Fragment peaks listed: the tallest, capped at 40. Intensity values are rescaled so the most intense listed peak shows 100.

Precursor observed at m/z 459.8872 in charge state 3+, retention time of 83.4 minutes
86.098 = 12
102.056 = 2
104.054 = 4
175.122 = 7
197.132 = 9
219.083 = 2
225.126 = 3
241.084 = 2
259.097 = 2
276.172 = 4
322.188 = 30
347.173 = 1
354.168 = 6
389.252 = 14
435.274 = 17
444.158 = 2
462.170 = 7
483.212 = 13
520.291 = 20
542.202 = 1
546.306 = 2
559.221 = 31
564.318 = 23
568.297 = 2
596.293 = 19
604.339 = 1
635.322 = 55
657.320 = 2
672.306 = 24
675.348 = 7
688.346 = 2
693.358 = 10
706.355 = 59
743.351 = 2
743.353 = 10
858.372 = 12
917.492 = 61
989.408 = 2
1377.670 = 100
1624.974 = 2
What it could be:
1) SMQDPLADMLTR (0.99)
Modifications: none; Chemical formula: C56H96N16O20S2; Mass error: -2.2 ppm; Intensity explained: 45%; Bond coverage: 9 of 11
Assignments:
86.098 imm(L/I)
104.054 imm(M)
175.122 y1
219.083 b2
276.172 y2
389.252 y3
444.158 b4-H2O
462.170 b4
520.291 y4
542.202 b5-NH3
559.221 b5
635.322 y5
672.306 b6
688.346 y6-H2O
706.355 y6
743.351 b7
858.372 b8
989.408 b9

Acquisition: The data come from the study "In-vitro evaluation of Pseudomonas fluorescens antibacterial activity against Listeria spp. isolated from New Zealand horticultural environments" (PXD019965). The specimen is from Pseudomonas fluorescens. The proteins were cleaved with trypsin. The instrument in this experiment was TripleTOF 6600.